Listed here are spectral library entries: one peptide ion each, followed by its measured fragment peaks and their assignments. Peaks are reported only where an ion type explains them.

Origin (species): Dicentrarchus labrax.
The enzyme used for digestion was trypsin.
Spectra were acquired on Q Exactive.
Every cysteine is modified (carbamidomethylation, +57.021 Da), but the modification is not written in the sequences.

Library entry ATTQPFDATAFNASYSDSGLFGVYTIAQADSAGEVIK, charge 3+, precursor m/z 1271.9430
1088.560 = 999 "y11"
1465.755 = 650 "y14"
889.464 = 441 "y9"
703.398 = 420 "y7"
1017.523 = 397 "y10"
818.427 = 357 "y8"
1302.694 = 350 "y13"
1621.847 = 322 "y16"
1201.644 = 299 "y12"
545.330 = 275 "y5"
1769.922 = 202 "y17 iso1"
1000.501 = 189 "y10-NH3"
360.156 = 173 "int. PFD"
1768.909 = 156 "y17"
359.265 = 148 "y3"
616.367 = 125 "y6"
933.430 = 118 "b9"
1336.612 = 114 "b13"
402.198 = 110 "b4"
987.460 = 102 "b10-H2O iso1"
915.420 = 102 "b9-H2O"
814.374 = 101 "b8-H2O"
832.382 = 99 "b8"
1004.460 = 95 "b10"
431.195 = 91 "int. PFDA"
986.451 = 87 "b10-H2O"
384.188 = 87 "b4-H2O"
1133.530 = 86 "b11-H2O"
532.240 = 85 "int. PFDAT"
1151.535 = 83 "b11"
761.347 = 79 "b7"
1564.820 = 78 "y15"
603.278 = 77 "int. PFDATA"
1405.646 = 69 "b14-H2O"
ID confidence: firm

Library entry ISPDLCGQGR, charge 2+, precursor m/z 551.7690
86.097 = 999 "immonium L/I"
213.087 = 682 "int. PD"
451.711 = 425 "y8++"
690.334 = 400 "y6"
577.251 = 394 "y5"
173.128 = 387 "a2"
417.220 = 362 "y4"
805.360 = 289 "y7"
185.092 = 259 "int. SP"
201.123 = 221 "b2"
902.414 = 199 "y8"
326.172 = 182 "int. PDL"
232.140 = 96 "y2"
175.119 = 81 "y1"
300.119 = 77 "int. SPD"
486.201 = 72 "int. PDLC"
360.199 = 50 "y3"
158.093 = 49 "y1-NH3"
84.045 = 46 "immonium Q-NH3"
157.097 = 45 "int. SP-CO"
ID confidence: firm

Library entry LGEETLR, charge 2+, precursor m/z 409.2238
86.097 = 999 "immonium L/I"
704.357 = 212 "y6"
102.055 = 112 "immonium E"
171.113 = 97 "b2"
389.250 = 82 "y3"
175.119 = 78 "y1"
518.294 = 73 "y4"
84.045 = 73 "immonium E-H2O"
197.128 = 57 "int. TL-H2O"
647.335 = 52 "y5"
143.118 = 39 "a2"
215.139 = 38 "int. TL"
686.349 = 29 "y6-H2O"
288.203 = 22 "y2"
187.072 = 20 "int. GE"
271.177 = 19 "y2-NH3"
74.061 = 18 "immonium T"
ID confidence: firm

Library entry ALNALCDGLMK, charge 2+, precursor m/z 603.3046
86.097 = 999 "immonium L/I"
157.134 = 836 "a2"
723.315 = 362 "y6"
299.171 = 339 "b3"
185.128 = 320 "b2"
186.087 = 313 "int. NA"
836.399 = 285 "y7"
448.258 = 233 "y4"
158.092 = 211 "int. NA-CO"
87.056 = 187 "immonium N"
1021.479 = 167 "y9"
907.437 = 153 "y8"
147.113 = 137 "y1"
278.153 = 124 "y2"
129.102 = 120 "y1-H2O"
370.208 = 113 "b4"
563.286 = 110 "y5"
333.086 = 103 "int. CDG"
446.170 = 100 "int. LCDG"
84.081 = 95 "immonium K-NH3"
228.134 = 92 "int. LN"
130.086 = 76 "y1-NH3"
88.040 = 76 "immonium D"
282.145 = 60 "y5++"
ID confidence: firm